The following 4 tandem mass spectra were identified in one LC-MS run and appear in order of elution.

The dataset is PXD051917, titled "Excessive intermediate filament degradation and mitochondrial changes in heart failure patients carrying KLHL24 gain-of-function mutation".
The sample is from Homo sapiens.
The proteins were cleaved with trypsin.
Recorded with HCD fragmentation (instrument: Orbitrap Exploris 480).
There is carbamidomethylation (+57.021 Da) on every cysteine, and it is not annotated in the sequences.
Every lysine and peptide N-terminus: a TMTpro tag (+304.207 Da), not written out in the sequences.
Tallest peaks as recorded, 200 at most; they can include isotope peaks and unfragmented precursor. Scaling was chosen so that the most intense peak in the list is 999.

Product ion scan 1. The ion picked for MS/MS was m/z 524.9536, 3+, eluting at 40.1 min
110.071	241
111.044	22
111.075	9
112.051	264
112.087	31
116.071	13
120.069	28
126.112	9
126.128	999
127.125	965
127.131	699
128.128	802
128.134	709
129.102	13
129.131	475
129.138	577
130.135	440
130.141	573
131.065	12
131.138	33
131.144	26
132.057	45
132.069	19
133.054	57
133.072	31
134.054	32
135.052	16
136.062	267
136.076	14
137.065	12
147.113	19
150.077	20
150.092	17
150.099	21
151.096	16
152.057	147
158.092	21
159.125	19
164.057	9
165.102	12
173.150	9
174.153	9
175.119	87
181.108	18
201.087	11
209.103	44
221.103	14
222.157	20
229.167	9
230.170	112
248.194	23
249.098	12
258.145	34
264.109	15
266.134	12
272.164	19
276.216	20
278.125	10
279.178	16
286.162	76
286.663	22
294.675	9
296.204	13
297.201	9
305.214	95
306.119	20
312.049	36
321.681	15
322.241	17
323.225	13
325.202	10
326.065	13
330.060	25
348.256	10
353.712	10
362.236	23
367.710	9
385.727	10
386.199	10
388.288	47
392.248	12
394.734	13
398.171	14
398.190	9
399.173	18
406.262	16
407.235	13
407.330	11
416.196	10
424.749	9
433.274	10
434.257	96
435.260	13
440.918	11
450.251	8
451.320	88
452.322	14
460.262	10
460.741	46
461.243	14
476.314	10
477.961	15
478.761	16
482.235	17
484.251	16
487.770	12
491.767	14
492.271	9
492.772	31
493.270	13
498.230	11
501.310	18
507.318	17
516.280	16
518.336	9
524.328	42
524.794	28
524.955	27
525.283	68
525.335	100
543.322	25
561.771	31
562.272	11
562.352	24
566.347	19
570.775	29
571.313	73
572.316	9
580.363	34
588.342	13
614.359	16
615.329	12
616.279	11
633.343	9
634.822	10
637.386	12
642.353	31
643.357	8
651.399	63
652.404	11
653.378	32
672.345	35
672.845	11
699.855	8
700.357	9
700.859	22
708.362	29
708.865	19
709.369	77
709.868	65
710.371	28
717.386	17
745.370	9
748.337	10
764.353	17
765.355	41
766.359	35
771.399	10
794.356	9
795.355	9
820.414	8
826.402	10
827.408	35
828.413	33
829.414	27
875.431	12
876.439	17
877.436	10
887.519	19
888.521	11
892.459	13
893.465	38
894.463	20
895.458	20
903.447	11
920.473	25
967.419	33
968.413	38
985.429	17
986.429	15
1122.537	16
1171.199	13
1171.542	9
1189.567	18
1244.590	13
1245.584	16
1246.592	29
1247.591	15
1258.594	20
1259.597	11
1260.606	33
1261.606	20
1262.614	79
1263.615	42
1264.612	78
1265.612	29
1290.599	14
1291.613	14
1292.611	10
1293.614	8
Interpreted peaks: 451.320: y1, 566.347: y2, 653.378: y3, 362.236: b1, 518.336: b2, 367.710: b4++, 920.473: b6, 460.741: b6++, 1122.537: b8, 561.771: b8++, 501.310: b2-NH3, 588.342: b3-NH3, 294.675: b3-NH3++, 717.386: b4-NH3, 903.447: b6-NH3, 524.955: p+++, 112.087: Imm-R-NH3, 305.214: cleaved tag, 126.128: reporter ion, 127.125: reporter ion, 127.131: reporter ion, 128.128: reporter ion, 128.134: reporter ion, 129.131: reporter ion, 129.138: reporter ion, 130.135: reporter ion, 130.141: reporter ion, 131.138: reporter ion, 131.144: reporter ion, 452.322: y1 iso1, 461.243: b6++ iso1, 562.272: b8++ iso1
Call: GRSEADSDK
Conf.: 0.90
Mods: only the fixed ones
Elemental formula: C52[13C]14H111N15[15N]4O24
Calculated monoisotopic mass: 1571.8400 Da
Observed mass: 1571.839 Da

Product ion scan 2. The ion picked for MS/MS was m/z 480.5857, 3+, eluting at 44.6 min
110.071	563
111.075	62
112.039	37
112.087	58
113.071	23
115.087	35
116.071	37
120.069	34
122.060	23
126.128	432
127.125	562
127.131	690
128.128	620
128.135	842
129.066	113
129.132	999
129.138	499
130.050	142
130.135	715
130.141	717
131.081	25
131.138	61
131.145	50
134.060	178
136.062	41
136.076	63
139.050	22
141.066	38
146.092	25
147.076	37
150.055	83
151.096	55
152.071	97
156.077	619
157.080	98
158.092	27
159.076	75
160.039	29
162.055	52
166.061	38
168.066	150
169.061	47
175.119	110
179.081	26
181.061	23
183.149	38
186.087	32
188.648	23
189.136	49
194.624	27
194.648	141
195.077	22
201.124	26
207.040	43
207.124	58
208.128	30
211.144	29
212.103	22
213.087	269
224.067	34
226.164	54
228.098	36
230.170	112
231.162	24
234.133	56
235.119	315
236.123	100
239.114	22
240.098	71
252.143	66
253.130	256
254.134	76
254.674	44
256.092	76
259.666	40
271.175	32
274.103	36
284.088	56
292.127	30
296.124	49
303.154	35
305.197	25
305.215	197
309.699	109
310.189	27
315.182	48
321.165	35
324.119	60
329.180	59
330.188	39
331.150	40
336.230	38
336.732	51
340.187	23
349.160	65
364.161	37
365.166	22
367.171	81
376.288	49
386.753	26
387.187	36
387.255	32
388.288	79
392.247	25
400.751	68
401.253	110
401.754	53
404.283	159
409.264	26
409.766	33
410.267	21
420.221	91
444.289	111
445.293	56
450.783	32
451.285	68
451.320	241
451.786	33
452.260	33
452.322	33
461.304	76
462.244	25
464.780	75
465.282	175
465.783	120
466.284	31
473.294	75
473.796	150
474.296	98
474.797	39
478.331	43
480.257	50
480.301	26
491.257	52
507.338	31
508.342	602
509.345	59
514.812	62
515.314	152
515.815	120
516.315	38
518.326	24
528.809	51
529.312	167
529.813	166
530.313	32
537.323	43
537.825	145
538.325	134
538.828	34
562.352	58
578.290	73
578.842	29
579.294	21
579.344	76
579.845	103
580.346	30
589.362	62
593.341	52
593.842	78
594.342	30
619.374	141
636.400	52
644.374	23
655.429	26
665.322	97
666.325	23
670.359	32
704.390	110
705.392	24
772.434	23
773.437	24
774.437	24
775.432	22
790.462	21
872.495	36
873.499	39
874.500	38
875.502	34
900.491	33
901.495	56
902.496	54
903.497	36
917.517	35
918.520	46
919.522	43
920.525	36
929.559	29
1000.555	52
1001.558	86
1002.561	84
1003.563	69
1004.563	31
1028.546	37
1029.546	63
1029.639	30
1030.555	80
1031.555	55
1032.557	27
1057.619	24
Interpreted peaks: 175.119: y1, 420.221: y4, 491.257: y5, 578.290: y6, 665.322: y7, 404.283: b1, 461.304: b2, 589.362: b3, 704.390: b4, 158.092: y1-NH3, 376.288: a1, 112.087: Imm-R-NH3, 305.215: cleaved tag, 126.128: reporter ion, 127.125: reporter ion, 127.131: reporter ion, 128.128: reporter ion, 128.135: reporter ion, 129.132: reporter ion, 129.138: reporter ion, 130.135: reporter ion, 130.141: reporter ion, 131.138: reporter ion, 131.145: reporter ion, 579.294: y6 iso1, 666.325: y7 iso1, 705.392: b4 iso1
Call: VGQDASSAGSTR
Conf.: 0.90
Mods: only the fixed ones
Elemental formula: C51[13C]7H99N17[15N]2O23
Calculated monoisotopic mass: 1438.7337 Da
Observed mass: 1438.735 Da

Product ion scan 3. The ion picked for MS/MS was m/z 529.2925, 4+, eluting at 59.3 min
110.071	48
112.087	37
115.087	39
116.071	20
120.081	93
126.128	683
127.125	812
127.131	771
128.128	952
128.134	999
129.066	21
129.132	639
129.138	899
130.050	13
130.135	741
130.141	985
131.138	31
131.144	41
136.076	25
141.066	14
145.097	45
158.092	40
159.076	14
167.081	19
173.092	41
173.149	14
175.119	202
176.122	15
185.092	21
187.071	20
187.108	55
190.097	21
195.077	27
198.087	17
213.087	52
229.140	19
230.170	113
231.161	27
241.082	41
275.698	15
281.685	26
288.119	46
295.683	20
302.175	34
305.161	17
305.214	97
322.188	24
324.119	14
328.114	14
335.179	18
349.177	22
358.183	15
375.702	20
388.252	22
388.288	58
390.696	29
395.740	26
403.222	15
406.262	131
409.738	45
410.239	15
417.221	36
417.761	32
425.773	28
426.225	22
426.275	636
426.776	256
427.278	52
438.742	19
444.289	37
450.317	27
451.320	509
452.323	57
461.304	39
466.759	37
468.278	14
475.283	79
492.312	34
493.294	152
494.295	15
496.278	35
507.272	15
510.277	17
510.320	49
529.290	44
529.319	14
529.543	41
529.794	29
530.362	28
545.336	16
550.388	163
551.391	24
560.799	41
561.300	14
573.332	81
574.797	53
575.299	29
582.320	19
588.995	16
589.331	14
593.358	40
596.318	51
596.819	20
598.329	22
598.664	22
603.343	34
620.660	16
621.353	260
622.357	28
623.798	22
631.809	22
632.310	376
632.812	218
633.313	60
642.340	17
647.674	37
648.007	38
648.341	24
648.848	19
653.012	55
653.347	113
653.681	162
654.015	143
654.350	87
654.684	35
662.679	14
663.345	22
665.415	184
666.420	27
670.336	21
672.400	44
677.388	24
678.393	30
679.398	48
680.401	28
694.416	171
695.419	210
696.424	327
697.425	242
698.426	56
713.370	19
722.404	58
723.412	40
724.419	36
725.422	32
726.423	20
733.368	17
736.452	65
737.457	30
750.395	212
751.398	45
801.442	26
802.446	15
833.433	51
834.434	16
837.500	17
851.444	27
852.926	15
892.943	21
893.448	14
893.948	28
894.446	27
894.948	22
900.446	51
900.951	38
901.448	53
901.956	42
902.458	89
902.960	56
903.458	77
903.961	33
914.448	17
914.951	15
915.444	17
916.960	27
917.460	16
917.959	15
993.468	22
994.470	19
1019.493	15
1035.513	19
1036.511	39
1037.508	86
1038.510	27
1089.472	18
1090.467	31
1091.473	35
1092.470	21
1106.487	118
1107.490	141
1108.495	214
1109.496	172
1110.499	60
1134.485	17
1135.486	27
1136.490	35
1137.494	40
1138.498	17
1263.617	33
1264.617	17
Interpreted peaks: 175.119: y1, 322.188: y2, 426.275: y4++, 713.370: y9++, 231.161: b1++, 295.683: b2++, 409.738: b4++, 466.759: b5++, 510.277: b6++, 574.797: b7++, 1263.617: b8, 632.310: b8++, 598.329: b10+++, 158.092: y1-NH3, 305.161: y2-NH3, 417.761: y4-NH3++, 573.332: b2-NH3, 672.400: b3-NH3, 801.442: b4-NH3, 623.798: b8-NH3++, 529.290: p++++, 112.087: Imm-R-NH3, 120.081: Imm-F, 305.214: cleaved tag, 126.128: reporter ion, 127.125: reporter ion, 127.131: reporter ion, 128.128: reporter ion, 128.134: reporter ion, 129.132: reporter ion, 129.138: reporter ion, 130.135: reporter ion, 130.141: reporter ion, 131.138: reporter ion, 131.144: reporter ion, 176.122: y1 iso1, 410.239: b4++ iso1, 426.776: y4++ iso1, 427.278: y4++ iso2, 529.543: p++++ iso1, 529.794: p++++ iso2, 575.299: b7++ iso1, 598.664: b10+++ iso1, 632.812: b8++ iso1, 633.313: b8++ iso2, 802.446: b4-NH3 iso1, 1264.617: b8 iso1
Call: REVENSEDPKFR
Conf.: 0.99
Mods: only the fixed ones
Elemental formula: C79[13C]14H150N22[15N]4O29
Calculated monoisotopic mass: 2113.1413 Da
Observed mass: 2113.141 Da
Likely interfering peptide: TSQETADVK (3+), giving 451.320: y1, 493.294: b2, 550.388: y2, 621.353: b3, 665.415: y3, 736.452: y4, 750.395: b4, 837.500: y5, 851.444: b5, 1037.508: b7

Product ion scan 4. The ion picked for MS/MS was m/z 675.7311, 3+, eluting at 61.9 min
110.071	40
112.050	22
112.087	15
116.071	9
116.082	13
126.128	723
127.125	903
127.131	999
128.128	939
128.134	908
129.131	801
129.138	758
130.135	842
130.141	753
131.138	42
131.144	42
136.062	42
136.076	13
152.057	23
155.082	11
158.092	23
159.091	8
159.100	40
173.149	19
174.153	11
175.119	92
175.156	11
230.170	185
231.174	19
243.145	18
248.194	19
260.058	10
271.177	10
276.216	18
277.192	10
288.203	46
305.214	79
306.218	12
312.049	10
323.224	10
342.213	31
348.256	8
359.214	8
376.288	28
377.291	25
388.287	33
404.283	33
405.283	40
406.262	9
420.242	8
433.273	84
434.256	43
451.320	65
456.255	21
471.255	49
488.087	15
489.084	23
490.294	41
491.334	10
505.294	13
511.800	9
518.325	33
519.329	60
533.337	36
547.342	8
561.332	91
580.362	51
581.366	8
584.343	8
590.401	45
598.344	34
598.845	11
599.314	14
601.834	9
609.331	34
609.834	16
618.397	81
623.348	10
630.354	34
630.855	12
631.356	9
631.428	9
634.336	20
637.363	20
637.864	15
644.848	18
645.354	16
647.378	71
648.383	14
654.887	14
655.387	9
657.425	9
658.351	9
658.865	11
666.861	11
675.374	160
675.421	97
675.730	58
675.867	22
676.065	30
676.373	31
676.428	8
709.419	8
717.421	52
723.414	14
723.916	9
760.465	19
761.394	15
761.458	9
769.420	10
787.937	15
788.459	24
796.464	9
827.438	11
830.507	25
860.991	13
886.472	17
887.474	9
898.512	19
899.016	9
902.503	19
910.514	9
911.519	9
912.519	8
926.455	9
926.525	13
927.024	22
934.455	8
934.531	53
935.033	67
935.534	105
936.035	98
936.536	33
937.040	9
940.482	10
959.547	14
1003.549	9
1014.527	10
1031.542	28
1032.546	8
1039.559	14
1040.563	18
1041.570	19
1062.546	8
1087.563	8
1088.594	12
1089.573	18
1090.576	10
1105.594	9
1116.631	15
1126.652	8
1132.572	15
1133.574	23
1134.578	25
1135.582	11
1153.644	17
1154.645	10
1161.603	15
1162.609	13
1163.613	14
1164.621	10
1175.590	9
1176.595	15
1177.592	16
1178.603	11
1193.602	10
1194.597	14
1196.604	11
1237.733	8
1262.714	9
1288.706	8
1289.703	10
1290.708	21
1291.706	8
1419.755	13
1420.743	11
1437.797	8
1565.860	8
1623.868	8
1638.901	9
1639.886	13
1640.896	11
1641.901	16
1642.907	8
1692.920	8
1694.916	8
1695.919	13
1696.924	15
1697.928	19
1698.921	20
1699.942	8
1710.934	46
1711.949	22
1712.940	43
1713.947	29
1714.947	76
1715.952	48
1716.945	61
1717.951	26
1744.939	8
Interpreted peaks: 451.320: y1, 580.362: y2, 717.421: y3, 359.214: y3++, 830.507: y4, 959.547: y5, 796.464: y8++, 434.256: b1, 505.294: b2, 634.336: b3, 598.344: b5++, 654.887: b6++, 723.414: b7++, 787.937: b8++, 406.262: a1, 675.730: p+++, 110.071: Imm-H, 305.214: cleaved tag, 126.128: reporter ion, 127.125: reporter ion, 127.131: reporter ion, 128.128: reporter ion, 128.134: reporter ion, 129.131: reporter ion, 129.138: reporter ion, 130.135: reporter ion, 130.141: reporter ion, 131.138: reporter ion, 131.144: reporter ion, 306.218: cleaved tag iso1, 581.366: y2 iso1, 598.845: b5++ iso1, 655.387: b6++ iso1, 676.065: p+++ iso1, 723.916: b7++ iso1
Call: EAEKELHEK
Conf.: 0.90
Mods: only the fixed ones
Elemental formula: C71[13C]21H152N16[15N]6O27
Calculated monoisotopic mass: 2024.1724 Da
Observed mass: 2024.171 Da